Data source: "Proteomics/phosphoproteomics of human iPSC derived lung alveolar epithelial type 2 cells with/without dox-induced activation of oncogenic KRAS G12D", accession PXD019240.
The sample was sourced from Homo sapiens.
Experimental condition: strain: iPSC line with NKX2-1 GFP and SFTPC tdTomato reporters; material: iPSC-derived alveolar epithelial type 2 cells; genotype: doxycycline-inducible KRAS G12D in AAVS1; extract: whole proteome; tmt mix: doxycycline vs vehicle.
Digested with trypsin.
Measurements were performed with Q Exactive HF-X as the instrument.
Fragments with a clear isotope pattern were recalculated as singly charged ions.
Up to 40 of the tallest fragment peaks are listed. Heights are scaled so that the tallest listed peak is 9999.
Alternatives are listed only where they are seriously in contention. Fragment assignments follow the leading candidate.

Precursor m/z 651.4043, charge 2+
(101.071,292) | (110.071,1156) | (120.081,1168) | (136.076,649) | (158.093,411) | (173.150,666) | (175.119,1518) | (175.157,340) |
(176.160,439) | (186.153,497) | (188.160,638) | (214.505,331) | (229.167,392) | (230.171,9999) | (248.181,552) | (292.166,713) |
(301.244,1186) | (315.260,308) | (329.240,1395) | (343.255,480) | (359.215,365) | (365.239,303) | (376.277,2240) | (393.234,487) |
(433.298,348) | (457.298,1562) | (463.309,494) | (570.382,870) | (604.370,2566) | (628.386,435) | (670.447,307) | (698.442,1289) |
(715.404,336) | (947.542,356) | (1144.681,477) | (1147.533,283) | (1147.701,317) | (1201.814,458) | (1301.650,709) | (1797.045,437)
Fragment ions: 376.277 (y1 +K[+229.1629]); 604.370 (y3 +PM); 329.240 (b1 +[+229.1629]-V); 457.298 (b2 +Q); 570.382 (b3 +L); 698.442 (b4 +Q); 715.404 (y4-NH3); 301.244 (a1); 670.447 (a4); 101.071 (imm Q); 230.171 (intact tag)
Leading candidate: [+229.1629]-VQLQPMK[+229.1629]
Certainty: secure, 98%
Other possibilities: -
PTMs: a TMT 6/10/11-plex tag on the N-terminus and a TMT 6/10/11-plex tag on K7; Molecular formula: C53[13C]8H106N12[15N]2O14S; Precursor error: -0.2 ppm; Share of listed intensity explained: 58%; Bond coverage: 5 of 6; Protein: Serine/threonine-protein kinase PAK 6 (PAK6, Q9NQU5); Position in protein: 62-68; Species: Homo sapiens; Order taken from the database: P5-M6